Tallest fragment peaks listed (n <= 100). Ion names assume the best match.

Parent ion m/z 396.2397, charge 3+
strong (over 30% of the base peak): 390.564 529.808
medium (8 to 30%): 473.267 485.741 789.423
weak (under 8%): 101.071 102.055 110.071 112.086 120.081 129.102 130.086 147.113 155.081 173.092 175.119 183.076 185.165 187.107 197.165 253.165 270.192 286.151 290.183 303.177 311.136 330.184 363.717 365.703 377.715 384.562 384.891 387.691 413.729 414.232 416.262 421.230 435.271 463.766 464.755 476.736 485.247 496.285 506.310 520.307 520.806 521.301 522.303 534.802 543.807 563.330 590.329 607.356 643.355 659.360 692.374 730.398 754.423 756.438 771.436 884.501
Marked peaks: 175.119 [y1]; 303.177 [y2]; 416.262 [y3]; 563.330 [y4]; 692.374 [y5]; 789.423 [y6]; 473.267 [y7²⁺]; 529.808 [y8²⁺]; 286.151 [y2-NH3]; 464.755 [y7-NH3²⁺]; 520.806 [y8-H2O²⁺]; 607.356 [b5-NH3]; 754.423 [b6-NH3]; 377.715 [b6-NH3²⁺]; 390.564 [p-NH3³⁺]; 270.192 [LR internal]; 496.285 [LRPE internal]; 101.071 [Imm-Q]; 102.055 [Imm-E]; 112.086 [Imm-R-NH3]; 120.081 [Imm-F]
Best hit: KLRPEFIQR, 99%
Mods: none
Calculated mass: 1185.6982 Da
Precursor mass error: -0.8 ppm
Intensity explained: 69%
Precursor neutral mass: 1185.697 Da
Apparently also in the isolation window: EAQEAHSFIR (3+, m/z 396.53): 435.271 [y3]; 522.303 [y4]; 659.360 [y5]; 730.398 [y6]

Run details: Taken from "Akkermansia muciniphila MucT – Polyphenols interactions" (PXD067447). Biological source: Akkermansia muciniphila ATCC BAA-835. Experimental condition: strain: MucT (ATCC BAA-835); material: cells; medium: basal medium; treatment: vehicle control; time: 21 h. The peptides come from proteins digested with trypsin. The spectra come from Orbitrap Exploris 480, and fragmentation was by HCD.